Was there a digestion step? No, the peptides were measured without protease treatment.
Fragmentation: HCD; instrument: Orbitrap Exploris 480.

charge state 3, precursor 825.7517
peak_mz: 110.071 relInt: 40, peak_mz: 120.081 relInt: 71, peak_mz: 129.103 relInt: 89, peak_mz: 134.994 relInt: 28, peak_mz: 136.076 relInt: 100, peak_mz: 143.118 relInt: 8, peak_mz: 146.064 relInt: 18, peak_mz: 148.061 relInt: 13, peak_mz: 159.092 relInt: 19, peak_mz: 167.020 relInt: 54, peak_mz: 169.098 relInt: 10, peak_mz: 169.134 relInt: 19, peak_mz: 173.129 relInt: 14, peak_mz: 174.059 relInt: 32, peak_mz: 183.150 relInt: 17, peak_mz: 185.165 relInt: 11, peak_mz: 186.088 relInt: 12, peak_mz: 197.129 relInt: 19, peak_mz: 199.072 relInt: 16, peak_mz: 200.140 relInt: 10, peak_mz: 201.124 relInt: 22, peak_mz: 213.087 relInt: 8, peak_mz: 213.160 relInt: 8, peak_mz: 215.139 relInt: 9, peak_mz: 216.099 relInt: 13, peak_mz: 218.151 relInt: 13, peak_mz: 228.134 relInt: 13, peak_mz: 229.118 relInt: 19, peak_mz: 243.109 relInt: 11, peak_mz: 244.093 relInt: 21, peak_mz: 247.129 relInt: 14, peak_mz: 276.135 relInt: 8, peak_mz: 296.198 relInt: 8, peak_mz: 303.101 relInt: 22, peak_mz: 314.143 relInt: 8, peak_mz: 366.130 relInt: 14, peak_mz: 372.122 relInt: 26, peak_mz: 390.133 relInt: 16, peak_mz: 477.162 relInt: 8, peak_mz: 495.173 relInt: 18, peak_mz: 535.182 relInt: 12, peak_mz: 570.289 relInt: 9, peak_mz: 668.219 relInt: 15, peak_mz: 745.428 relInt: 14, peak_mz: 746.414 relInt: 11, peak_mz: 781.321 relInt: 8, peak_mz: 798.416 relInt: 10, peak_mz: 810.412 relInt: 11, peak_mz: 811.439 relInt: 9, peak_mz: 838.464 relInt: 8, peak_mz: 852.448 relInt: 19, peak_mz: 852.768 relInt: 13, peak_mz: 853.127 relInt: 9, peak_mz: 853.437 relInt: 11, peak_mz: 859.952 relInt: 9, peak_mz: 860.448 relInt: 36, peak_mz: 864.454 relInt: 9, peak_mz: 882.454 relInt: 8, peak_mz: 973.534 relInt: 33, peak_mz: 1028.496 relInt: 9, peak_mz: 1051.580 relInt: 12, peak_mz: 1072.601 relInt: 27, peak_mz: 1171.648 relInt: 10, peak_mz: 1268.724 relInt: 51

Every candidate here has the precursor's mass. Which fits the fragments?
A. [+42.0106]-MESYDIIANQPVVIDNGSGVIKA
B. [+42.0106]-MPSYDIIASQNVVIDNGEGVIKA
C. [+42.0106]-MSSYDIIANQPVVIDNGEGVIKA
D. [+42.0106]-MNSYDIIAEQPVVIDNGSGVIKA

A - [+42.0106]-MESYDIIANQPVVIDNGSGVIKA.

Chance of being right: 99%
Assignments:
* 136.08 = Imm-Y
* 146.06 = a1
* 174.06 = b1
* 200.14 = y2-18
* 201.12 = y2-17
* 218.15 = y2
* 296.20 = internal PVV
* 303.10 = b2
* 366.13 = internal SYD
* 372.12 = b3-18
* 390.13 = b3
* 495.17 = internal ESYD
* 535.18 = b4-18
* 668.22 = b5
* 745.43 = y8
* 860.45 = y9
* 973.53 = y10
* 1072.60 = y11
* 1268.72 = y13